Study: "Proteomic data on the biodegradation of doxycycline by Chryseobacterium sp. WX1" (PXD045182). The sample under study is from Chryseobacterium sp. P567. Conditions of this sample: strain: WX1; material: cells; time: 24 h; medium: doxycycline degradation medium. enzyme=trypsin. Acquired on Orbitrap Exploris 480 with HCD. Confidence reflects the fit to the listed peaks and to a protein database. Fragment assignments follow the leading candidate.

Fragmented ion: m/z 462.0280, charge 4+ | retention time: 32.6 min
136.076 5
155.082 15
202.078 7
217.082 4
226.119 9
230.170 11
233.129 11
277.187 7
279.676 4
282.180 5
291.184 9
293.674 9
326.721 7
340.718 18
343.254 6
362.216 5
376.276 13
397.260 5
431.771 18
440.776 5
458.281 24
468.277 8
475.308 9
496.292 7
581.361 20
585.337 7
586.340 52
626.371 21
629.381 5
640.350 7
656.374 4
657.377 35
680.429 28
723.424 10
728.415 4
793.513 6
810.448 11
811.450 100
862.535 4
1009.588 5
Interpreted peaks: 376.28 y1 | 626.37 y3 | 723.42 y4 | 362.22 y4^2+ | 468.28 b2 | 581.36 b3 | 291.18 b3^2+ | 680.43 b4 | 340.72 b4^2+ | 793.51 b5 | 397.26 b5^2+ | 440.78 b6^2+ | 1009.59 b7 | 282.18 b3-H2O^2+ | 862.54 b6-H2O | 431.77 b6-H2O^2+ | 496.29 b7-H2O^2+ | 136.08 imm(Y) | 230.17 cleaved tag
Shortlist:
* [+229.1629]-HTLVISELPYSK[+229.1629] - 0.99
Modified residues: a TMT 6/10/11-plex tag on the N-terminus and a TMT 6/10/11-plex tag on K12
Chemical formula: C80[13C]8H143N17[15N]2O23
Calculated monoisotopic mass: 1844.0813 Da
Precursor error: +0.8 ppm
Bonds covered: 9 of 11
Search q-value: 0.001
Protein: DNA gyrase/topoisomerase IV subunit A (EU348_10420, A0A411DMK3)
Position in protein: 235-246
Stretches of unproven order: H1-T2, Y10-S11